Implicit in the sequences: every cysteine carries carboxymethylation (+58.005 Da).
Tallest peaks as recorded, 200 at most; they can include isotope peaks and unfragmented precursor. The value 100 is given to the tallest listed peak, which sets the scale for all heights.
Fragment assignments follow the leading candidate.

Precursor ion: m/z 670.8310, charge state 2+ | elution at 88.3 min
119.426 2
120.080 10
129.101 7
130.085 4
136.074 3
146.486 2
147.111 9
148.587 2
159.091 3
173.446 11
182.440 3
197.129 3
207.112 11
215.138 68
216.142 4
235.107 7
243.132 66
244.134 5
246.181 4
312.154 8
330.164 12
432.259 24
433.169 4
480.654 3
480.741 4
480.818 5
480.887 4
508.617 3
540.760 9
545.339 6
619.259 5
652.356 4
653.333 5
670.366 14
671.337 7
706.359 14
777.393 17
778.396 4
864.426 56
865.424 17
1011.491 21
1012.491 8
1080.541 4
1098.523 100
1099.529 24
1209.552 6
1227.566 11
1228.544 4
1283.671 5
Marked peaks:
y1 +K	147.11
y2 +V	246.18
y3 +W	432.26
y4 +I	545.34
y5 +C	706.36
y6 +A	777.39
y7 +S	864.43
y8 +F	1011.49
y9 +S	1098.52
y10 +E	1227.57
b2 +LE	243.13
b3 +S	330.16
y1-H2O	129.10
y1-NH3	130.09
y9-H2O++	540.76
y10-H2O	1209.55
b3-H2O	312.15
a2	215.14
int SF-CO	207.11
int SF	235.11
immonium F	120.08
immonium W	159.09
a2 iso1	216.14
b2 iso1	244.13
y6 iso1	778.40
y7 iso1	865.42
y8 iso1	1012.49
y9 iso1	1099.53
Best candidate: LESFSACIWVK, 99%
PTMs: only the fixed ones; Formula: C62H93N13O18S; Mass error: -0.6 ppm; Matched intensity: 85%; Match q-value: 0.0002; Protein's organism: Homo sapiens; Neutral mass: 1339.647 Da; Order taken from the database: none

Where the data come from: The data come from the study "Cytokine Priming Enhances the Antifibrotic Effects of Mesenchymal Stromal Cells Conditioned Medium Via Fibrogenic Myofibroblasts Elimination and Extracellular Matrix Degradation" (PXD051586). Biological source: Homo sapiens. Sample details: strain: adipose-derived mesenchymal stromal cells; material: conditioned medium; treatment: none (resting); extract: proteins retained on 3 kDa filter. Cleavage enzyme: trypsin. These spectra were measured on Orbitrap Fusion.